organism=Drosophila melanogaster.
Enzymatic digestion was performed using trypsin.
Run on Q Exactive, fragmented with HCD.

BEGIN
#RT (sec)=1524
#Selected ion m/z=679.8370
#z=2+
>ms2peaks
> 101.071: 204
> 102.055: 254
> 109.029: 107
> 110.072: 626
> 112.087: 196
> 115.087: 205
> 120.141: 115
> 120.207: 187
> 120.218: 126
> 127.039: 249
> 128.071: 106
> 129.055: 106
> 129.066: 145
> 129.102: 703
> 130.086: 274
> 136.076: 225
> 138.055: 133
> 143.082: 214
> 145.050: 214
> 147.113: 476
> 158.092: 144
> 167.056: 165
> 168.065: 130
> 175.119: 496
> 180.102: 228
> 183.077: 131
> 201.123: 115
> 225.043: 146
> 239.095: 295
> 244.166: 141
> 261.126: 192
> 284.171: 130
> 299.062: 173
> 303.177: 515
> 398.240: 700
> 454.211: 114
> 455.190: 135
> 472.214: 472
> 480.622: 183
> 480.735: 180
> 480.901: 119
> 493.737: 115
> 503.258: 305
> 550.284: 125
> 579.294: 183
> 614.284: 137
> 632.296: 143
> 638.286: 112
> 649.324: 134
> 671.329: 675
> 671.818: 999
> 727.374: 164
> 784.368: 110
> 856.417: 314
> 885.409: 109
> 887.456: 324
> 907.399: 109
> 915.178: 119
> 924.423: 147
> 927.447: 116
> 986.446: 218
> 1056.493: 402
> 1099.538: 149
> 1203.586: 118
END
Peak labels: {"y1": 175.119, "y2": 303.177, "y4": 503.258, "y5": 632.296, "y8": 887.456, "b4": 472.214, "b6": 614.284, "b7": 727.374, "b8": 856.417, "b9": 927.447, "b10": 1056.493, "y1-NH3": 158.092, "b4-H2O": 454.211, "b4-NH3": 455.190, "parent-NH3 2+": 671.329, "immonium Q": 101.071, "immonium E": 102.055, "immonium R-NH3": 112.087}
Candidate: RAEDAALEAEQR
Chance of being right: 99%
Alternatives: nothing close
PTMs: none | Theoretical neutral mass: 1357.6586 Da | Error: +0.6 ppm | Intensity explained: 34% | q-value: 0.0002 | Stretches of unproven order: R1-D4